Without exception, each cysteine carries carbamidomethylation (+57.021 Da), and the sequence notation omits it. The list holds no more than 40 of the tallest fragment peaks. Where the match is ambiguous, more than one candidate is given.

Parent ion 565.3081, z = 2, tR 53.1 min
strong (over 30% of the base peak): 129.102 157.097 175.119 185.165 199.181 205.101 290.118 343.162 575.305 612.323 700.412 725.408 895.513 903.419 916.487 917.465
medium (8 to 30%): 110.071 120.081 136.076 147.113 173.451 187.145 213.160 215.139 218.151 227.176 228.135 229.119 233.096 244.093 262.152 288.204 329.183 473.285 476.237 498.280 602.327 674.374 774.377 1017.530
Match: VINEVVEEAK
Est. probability: 0.99
Precursor mass error: -0.9 ppm
Bonds covered: 6 of 9
Protein: Putative ribosomal RNA large subunit methyltransferase J (tlyA, D5RD54)
Position in protein: 211-220
Peak labels: 185.165 -> a2, 917.465 -> y8, 575.305 -> y5, 343.162 -> internal NEV, 129.102 -> y1-H2O, 674.374 -> y6, 476.237 -> y4, 218.151 -> y2, 213.160 -> b2, 147.113 -> y1, 329.183 -> y3-H2O
Apparently also in the isolation window: TMGLINHVSR (2+), giving 175.119 -> y1, 233.096 -> b2, 262.152 -> y2, 290.118 -> b3, 498.280 -> y4, 612.323 -> y5, 725.408 -> y6, 895.513 -> y8

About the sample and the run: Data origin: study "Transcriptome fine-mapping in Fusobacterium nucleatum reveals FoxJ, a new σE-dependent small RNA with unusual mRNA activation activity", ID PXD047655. Sample organism: Fusobacterium nucleatum subsp. nucleatum ATCC 23726. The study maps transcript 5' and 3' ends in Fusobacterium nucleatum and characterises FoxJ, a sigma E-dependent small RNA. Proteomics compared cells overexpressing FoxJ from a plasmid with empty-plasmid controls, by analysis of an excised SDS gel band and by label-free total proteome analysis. Protease: trypsin. Tandem mass spectra were obtained on Orbitrap Fusion by means of HCD fragmentation.